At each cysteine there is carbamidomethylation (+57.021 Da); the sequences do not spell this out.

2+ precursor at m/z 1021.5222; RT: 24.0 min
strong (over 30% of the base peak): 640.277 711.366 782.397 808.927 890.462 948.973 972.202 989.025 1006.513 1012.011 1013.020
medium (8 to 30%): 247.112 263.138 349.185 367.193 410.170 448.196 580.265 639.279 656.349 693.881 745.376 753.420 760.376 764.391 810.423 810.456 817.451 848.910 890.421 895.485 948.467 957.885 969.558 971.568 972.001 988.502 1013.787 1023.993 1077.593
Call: VYYPGLENHPFHEIAKK
Chance of being right: 0.90
Alternative assignments: none found
Elemental formula: C97H140N24O25; Calculated monoisotopic mass: 2041.0421 Da; Precursor mass error: -6.0 ppm; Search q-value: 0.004; From protein: Cystathionine gamma-lyase (NU08_1694, A0A444W0Z2); Residues the ladder does not order: P4-G5, L6-H9, P10-I14, A15-K16
Fragment ions: b(2) at 263.138 | b(5) at 580.265 | y(14) 2+ at 808.927 | b(14) 2+ at 848.910 | y(15) 2+ at 890.462 | b(16) 2+ at 948.467 | b(16) 2+ M+1 at 948.973 | y(8) at 969.558 | y(16) 2+ at 972.001 | precursor-NH3 2+ at 1013.020

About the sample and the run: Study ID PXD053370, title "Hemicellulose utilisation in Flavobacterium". In terms of species, the sample is from Flavobacterium sp. F52. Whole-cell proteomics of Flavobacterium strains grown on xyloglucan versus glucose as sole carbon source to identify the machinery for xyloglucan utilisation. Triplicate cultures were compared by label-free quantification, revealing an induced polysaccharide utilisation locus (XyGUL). Recorded for this sample: strain: DSM2064 (UW101); material: whole cells; medium: minimal A medium with glucose. Digestion of the proteins employed trypsin. What were the spectra measured on? Orbitrap Fusion.